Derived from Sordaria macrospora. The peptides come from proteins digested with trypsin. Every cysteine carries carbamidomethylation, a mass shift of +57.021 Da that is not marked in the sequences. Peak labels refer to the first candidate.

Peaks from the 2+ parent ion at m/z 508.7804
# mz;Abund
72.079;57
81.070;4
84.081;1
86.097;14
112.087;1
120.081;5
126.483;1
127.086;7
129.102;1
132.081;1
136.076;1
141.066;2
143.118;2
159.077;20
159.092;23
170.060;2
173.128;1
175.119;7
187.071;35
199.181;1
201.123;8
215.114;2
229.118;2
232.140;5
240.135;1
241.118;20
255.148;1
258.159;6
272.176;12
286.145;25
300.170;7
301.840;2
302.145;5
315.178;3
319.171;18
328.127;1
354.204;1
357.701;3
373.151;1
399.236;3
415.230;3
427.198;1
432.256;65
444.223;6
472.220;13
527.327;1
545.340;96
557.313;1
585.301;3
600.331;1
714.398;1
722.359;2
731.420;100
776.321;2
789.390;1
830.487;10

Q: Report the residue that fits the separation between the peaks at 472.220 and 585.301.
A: Taking the difference yields 113.081, in agreement with leucine or isoleucine (L/I), residue mass 113.084.

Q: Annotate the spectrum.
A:
| m/z | ion |
|---|---|
| 175.119 | y1 +R |
| 232.140 | y2 +G |
| 319.171 | y3 +S |
| 432.256 | y4 +I |
| 545.340 | y5 +I |
| 731.420 | y6 +W |
| 830.487 | y7 +V |
| 187.071 | b2 +N[+0.9840]A |
| 472.220 | b4 +VW |
| 585.301 | b5 +I |
| 215.114 | y2-NH3 |
| 302.145 | y3-NH3 |
| 415.230 | y4-NH3 |
| 527.327 | y5-H2O |
| 714.398 | y6-NH3 |
| 357.701 | y6-NH3^2 |
| 159.077 | a2 |
| 444.223 | a4 |
| 173.128 | int IS-CO |
| 201.123 | int IS |
| 272.176 | int WI-CO |
| 300.170 | int WI |
| 399.236 | int VWI |
| 72.079 | imm V |
| 86.097 | imm L/I |
| 112.087 | imm R-NH3 |
| 159.092 | imm W |

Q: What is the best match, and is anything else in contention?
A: N[+0.9840]AVWIISGR
Match probability: 99%